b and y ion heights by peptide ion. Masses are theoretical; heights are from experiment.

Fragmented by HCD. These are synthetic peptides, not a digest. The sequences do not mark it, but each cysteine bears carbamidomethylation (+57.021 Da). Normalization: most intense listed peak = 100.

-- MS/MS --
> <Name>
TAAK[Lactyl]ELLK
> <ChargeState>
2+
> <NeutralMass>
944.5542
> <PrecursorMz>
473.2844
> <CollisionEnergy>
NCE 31
mass	I(rel) %	Ion
147.113	29	y1
173.092	72	b2
244.129	6	b3
260.197	11	y2
351.723	1	y5(2+)
373.281	10	y3
387.242	10	y6(2+)
422.761	8	y7(2+)
444.245	11	b4
502.324	15	y4
573.288	3	b5
686.372	1	b6
702.440	24	y5
773.477	100	y6
799.456	1	b7
844.514	23	y7

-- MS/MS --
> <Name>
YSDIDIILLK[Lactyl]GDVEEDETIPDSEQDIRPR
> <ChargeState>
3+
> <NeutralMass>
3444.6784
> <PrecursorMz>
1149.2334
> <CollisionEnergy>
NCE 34
mass	I(rel) %	Ion
175.119	78	y1
251.103	27	b2
272.172	40	y2
366.130	67	b3
479.214	14	b4
500.762	24	y8(2+)
541.357	100	y4
594.241	50	b5
606.802	57	y10(2+)
707.325	31	b6
778.389	41	y13(2+)
820.409	22	b7
933.493	16	b8
1000.517	69	y8
1014.479	48	y17(2+)
1100.504	80	y19(2+)
1200.562	69	y20(2+)
1212.597	28	y10
1257.104	38	y21(2+)
1313.646	67	y22(2+)
1370.188	61	y23(2+)
1484.243	18	y25(2+)
1555.771	24	y13

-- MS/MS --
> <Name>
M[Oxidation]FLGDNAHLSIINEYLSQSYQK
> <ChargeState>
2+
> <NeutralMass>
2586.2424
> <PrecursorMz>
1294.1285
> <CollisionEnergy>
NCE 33
mass	I(rel) %	Ion
147.113	14	y1
275.171	33	y2
295.111	34	b2
408.195	38	b3
438.235	48	y3
525.267	70	y4
653.325	34	y5
740.357	100	y6
765.324	17	b7
853.441	26	y7
902.383	25	b8
1015.467	28	b9
1016.505	24	y8
1102.499	12	b10
1215.583	10	b11
1259.590	32	y10
1372.674	24	y11
1442.710	12	b13
1485.758	13	y12
1572.790	51	y13
1685.875	31	y14

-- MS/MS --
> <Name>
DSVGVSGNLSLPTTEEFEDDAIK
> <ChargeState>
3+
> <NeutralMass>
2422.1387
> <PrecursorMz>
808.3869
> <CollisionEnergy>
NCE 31
mass	I(rel) %	Ion
147.113	60	y1
203.066	8	b2
260.197	8	y2
331.234	2	y3
359.156	92	b4
419.203	3	y7(2+)
446.261	5	y4
458.225	27	b5
545.257	22	b6
561.288	31	y5
602.278	11	b7
690.330	23	y6
697.820	100	y12(2+)
754.362	4	y13(2+)
829.405	13	b9
837.399	71	y7
911.441	7	y16(2+)
916.437	17	b10
966.441	27	y8
1029.521	15	b11
1061.513	6	y20(2+)
1095.484	20	y9
1154.563	1	y22(2+)
1196.532	26	y10
1227.622	2	b13
1297.579	27	y11
1394.632	49	y12
1586.754	3	b16

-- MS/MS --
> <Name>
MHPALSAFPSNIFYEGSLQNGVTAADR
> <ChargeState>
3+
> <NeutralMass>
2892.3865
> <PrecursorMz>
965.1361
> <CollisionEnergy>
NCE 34
mass	I(rel) %	Ion
175.119	69	y1
269.107	60	b2
290.146	13	y2
361.183	23	y3
432.220	31	y4
437.197	12	b4
533.268	72	y5
550.281	14	b5
577.277	9	b11(2+)
632.336	24	y6
633.819	20	b12(2+)
637.313	8	b6
689.358	42	y7
707.353	7	b13(2+)
708.350	28	b7
803.401	75	y8
855.418	94	b8
931.459	86	y9
1039.503	6	b10
1044.543	34	y10
1131.575	29	y11
1153.546	47	b11
1172.564	8	y22(2+)
1188.597	100	y12
1264.624	5	y24(2+)
1266.630	26	b12
1317.639	48	y13
1413.698	23	b13
1480.703	47	y14
1627.771	22	y15

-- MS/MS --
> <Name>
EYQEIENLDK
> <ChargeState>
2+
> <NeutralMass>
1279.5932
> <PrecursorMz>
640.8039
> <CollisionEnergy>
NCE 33
mass	I(rel) %	Ion
147.113	42	y1
262.140	50	y2
293.113	11	b2
366.200	5	y6(2+)
375.224	29	y3
421.172	12	b3
489.267	60	y4
550.214	5	b4
618.309	100	y5
731.393	92	y6
860.436	98	y7
988.495	34	y8

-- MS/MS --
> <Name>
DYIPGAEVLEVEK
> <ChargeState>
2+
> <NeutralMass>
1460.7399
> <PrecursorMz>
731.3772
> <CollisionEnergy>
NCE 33
mass	I(rel) %	Ion
147.113	10	y1
276.155	3	y2
279.098	72	b2
375.224	6	y3
392.182	2	b3
504.266	9	y4
535.790	62	y10(2+)
592.332	2	y11(2+)
617.350	13	y5
716.419	11	y6
845.461	9	y7
916.499	11	y8
973.520	31	y9
1070.573	100	y10
1183.657	2	y11

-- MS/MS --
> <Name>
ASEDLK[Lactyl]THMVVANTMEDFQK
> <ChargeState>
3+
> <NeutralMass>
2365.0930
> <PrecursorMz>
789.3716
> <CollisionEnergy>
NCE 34
mass	I(rel) %	Ion
147.113	57	y1
159.076	77	b2
275.171	26	y2
288.119	13	b3
403.146	24	b4
422.240	85	y3
477.730	25	b8(2+)
516.230	9	b5
537.267	71	y4
592.784	8	b10(2+)
666.309	76	y5
716.346	11	b6
775.361	14	y13(2+)
797.350	91	y6
817.394	9	b7
898.398	73	y7
925.942	18	y15(2+)
954.453	33	b8
1012.440	93	y8
1039.998	33	y17(2+)
1083.478	100	y9
1085.493	83	b9
1104.519	22	y18(2+)
1182.546	98	y10
1184.562	98	b10
1281.614	46	y11
1283.630	53	b11
1354.667	11	b12
1412.655	42	y12
1549.714	21	y13
1650.761	10	y14

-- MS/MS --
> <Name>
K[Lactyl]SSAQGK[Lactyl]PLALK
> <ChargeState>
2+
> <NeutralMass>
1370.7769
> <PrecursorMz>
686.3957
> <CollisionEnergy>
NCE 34
mass	I(rel) %	Ion
147.113	27	y1
260.197	21	y2
288.155	42	b2
316.156	31	b6(2+)
331.234	21	y3
375.187	36	b3
444.318	6	y4
446.225	8	b4
541.371	100	y5
631.305	4	b6
741.487	5	y6
798.508	44	y7
831.421	6	b7
926.567	16	y8
997.604	24	y9
1084.636	44	y10
1171.668	27	y11

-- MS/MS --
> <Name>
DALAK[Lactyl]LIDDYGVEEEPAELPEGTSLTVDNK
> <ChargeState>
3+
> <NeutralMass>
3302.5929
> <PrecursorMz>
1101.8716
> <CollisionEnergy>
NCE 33
mass	I(rel) %	Ion
147.113	9	y1
261.156	17	y2
300.155	23	b3
371.193	16	b4
376.183	26	y3
571.309	38	b5
576.299	18	y5
580.793	17	y11(2+)
684.393	25	b6
797.477	12	b7
934.484	16	y9
1063.527	11	y10
1160.579	100	y11
1273.663	19	y12
1570.796	24	y15

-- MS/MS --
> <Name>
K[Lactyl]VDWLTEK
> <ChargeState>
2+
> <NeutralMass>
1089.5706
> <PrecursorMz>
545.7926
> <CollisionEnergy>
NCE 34
mass	I(rel) %	Ion
147.113	18	y1
276.155	14	y2
300.192	16	b2
301.153	1	b4(2+)
377.203	42	y3
415.219	16	b3
490.287	18	y4
601.298	4	b4
676.366	26	y5
714.382	2	b5
791.393	100	y6
815.430	1	b6
890.462	30	y7

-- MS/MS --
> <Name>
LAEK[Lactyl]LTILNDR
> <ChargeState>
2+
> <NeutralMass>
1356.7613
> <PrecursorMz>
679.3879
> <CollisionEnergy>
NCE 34
mass	I(rel) %	Ion
175.119	27	y1
185.128	22	b2
290.146	4	y2
314.171	9	b3
404.189	16	y3
514.287	14	b4
517.273	32	y4
522.806	2	y8(2+)
587.327	1	y9(2+)
627.371	2	b5
630.357	27	y5
728.419	1	b6
731.405	100	y6
844.489	85	y7
1044.605	32	y8
1173.647	23	y9
1244.684	9	y10

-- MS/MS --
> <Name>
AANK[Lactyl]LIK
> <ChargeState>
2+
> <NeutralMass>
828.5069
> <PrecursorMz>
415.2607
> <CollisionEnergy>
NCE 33
mass	I(rel) %	Ion
143.081	53	b2
147.113	88	y1
257.124	8	b3
260.197	51	y2
342.208	4	b6(2+)
373.281	35	y3
457.241	23	b4
570.325	10	b5
573.397	25	y4
687.440	100	y5
758.477	59	y6

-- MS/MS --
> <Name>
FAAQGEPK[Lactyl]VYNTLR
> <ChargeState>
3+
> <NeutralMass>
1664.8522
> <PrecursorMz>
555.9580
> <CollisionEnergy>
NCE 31
mass	I(rel) %	Ion
175.119	100	y1
219.113	34	b2
252.150	2	y4(2+)
288.203	22	y2
290.150	14	b3
333.682	7	y5(2+)
389.251	23	y3
418.208	14	b4
475.230	17	b5
503.294	30	y4
531.801	65	y8(2+)
582.290	1	b10(2+)
604.273	29	b6
639.312	4	b11(2+)
666.357	76	y5
701.325	4	b7
765.425	66	y6
901.441	4	b8
965.541	9	y7
1000.510	2	b9
1062.594	8	y8
1191.637	2	y9